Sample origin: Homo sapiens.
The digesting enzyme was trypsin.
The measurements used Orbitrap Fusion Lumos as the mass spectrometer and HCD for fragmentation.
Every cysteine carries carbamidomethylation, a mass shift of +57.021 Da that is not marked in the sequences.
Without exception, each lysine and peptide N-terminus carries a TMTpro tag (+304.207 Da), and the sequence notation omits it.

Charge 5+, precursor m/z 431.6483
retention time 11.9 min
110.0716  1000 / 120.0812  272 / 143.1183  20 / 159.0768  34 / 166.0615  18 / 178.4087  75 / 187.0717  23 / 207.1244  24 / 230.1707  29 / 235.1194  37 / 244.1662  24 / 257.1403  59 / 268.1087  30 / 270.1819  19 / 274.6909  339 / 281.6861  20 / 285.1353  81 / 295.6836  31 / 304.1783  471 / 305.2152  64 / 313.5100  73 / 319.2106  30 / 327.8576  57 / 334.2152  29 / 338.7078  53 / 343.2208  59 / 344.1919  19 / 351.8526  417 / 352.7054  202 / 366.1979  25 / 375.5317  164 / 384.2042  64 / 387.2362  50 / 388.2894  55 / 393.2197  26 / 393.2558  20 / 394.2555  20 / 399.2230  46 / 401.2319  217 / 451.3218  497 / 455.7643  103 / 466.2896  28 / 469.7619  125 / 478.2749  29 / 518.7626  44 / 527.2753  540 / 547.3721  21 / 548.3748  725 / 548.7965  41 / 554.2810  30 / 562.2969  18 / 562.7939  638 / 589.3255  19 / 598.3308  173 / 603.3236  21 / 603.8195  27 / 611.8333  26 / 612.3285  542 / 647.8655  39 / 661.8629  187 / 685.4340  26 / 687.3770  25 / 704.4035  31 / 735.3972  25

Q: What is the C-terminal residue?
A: Residue: lysine (K).

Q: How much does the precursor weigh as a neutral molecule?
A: The expression (m/z − 1.00728) × 5 evaluates to 2153.205 Da.

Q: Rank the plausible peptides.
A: RENPHDAVVFHPK
Assignment confidence: confident

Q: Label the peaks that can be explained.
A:
H immonium	110.0716
y2+	548.3748
b7++	562.7939
b8++	612.3285
b6++	527.2753
y1+	451.3218
b6+++	351.8526
y2++	274.6909
F immonium	120.0812
b4++	401.2319
b3++	352.7054
b9++	661.8629
b7+++	375.5317
b5++	469.7619
internal FH	285.1353
b5+++	313.5100
internal VFH	384.2042
tag ion	305.2152
internal FH-CO	257.1403
y3++	343.2208
b6-NH3++	518.7626
internal PH	235.1194
internal DA-CO	159.0768
b2++	295.6836
b3+	704.4035
b7-NH3++	554.2810
y5++	466.2896
b8-NH3++	603.8195
y3+	685.4340
b10++	735.3972
b3-NH3+	687.3770
internal PH-CO	207.1244
internal DA	187.0717
b8-H2O++	603.3236
internal AVV	270.1819
b3-NH3++	344.1919

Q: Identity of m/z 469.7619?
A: It is b5++ at m/z 469.7619: the first 5 residues (RENPH), charge 2+.

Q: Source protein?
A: Porphobilinogen deaminase (HMBS, P08397), residues 116 to 128.

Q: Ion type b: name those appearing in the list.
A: b2, b3, b4, b5, b6, b7, b8, b9 and b10.